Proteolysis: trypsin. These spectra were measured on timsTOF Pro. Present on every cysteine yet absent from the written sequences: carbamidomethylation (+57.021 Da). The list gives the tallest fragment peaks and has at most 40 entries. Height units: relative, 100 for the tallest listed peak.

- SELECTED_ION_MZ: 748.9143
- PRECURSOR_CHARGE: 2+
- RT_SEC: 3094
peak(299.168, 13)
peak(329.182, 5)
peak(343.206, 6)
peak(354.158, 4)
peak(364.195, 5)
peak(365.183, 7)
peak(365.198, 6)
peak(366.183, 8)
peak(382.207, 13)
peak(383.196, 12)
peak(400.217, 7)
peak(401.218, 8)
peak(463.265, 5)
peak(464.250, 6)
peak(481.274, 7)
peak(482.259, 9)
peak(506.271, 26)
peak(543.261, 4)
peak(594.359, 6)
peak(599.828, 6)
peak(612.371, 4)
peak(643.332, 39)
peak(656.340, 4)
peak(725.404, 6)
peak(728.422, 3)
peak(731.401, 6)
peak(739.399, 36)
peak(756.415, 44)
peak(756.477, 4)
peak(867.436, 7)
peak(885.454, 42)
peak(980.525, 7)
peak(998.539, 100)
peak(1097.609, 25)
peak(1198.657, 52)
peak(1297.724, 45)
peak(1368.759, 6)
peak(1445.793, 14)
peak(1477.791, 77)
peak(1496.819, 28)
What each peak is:
ion	m/z
y3 +APR	343.206
y4 +Y	506.271
y5 +H	643.332
y6 +L	756.415
y7 +E	885.454
y8 +L	998.539
y9 +V	1097.609
y10 +T	1198.657
y10²⁺	599.828
y11 +V	1297.724
y12 +A	1368.759
b3 +QAV	299.168
b4 +T	400.217
b6 +VL	612.371
y7-H2O	867.436
y8-H2O	980.525
b4-H2O	382.207
b4-NH3	383.196
b5-H2O	481.274
b5-NH3	482.259
b6-H2O	594.359
precursor	1496.819
Interpretation: QAVTVLELHYAPR
ID confidence: confident, 99%
Modified residues: none | Chemical formula: C68H109N19O19 | Calculated monoisotopic mass: 1495.8147 Da | Explained intensity: 71% | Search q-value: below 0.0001 | Order not fixed by the main ion series: A11-R13